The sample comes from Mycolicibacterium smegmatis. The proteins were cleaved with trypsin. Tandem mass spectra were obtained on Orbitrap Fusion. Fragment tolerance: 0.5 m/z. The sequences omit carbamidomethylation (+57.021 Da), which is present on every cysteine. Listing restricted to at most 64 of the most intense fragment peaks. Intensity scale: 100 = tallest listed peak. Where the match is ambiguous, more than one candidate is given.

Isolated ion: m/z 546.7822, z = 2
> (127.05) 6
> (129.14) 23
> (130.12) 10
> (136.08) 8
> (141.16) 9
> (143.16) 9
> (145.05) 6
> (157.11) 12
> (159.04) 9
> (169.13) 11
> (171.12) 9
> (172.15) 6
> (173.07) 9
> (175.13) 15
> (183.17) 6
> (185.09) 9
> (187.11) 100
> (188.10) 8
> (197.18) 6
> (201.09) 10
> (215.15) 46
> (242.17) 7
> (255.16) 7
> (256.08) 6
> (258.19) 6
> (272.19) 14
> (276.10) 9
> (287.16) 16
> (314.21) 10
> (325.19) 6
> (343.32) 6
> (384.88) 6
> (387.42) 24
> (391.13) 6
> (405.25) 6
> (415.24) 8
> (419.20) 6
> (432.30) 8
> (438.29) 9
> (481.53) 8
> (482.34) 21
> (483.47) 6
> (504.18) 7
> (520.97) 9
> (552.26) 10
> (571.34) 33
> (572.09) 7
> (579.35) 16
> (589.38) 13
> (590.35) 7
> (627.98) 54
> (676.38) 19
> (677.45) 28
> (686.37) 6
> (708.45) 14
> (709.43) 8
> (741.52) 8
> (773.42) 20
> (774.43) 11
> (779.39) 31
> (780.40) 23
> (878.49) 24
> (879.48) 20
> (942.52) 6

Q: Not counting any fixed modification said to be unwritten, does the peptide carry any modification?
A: No, there is none to report.

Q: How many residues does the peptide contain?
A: Its length is 10 residues.

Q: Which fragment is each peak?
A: 276.10 -> y2 +EK, 432.30 -> y4 +GV, 579.35 -> y5 +F, 708.45 -> y6 +E, 779.39 -> y7 +A, 878.49 -> y8 +V, 215.15 -> b2 +DV, 314.21 -> b3 +V, 129.14 -> y1-H2O, 258.19 -> y2-H2O, 415.24 -> y4-NH3, 197.18 -> b2-H2O, 187.11 -> a2, 709.43 -> y6 13C

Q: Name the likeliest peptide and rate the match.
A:
1. DVVAEFGVEK | confident, 99%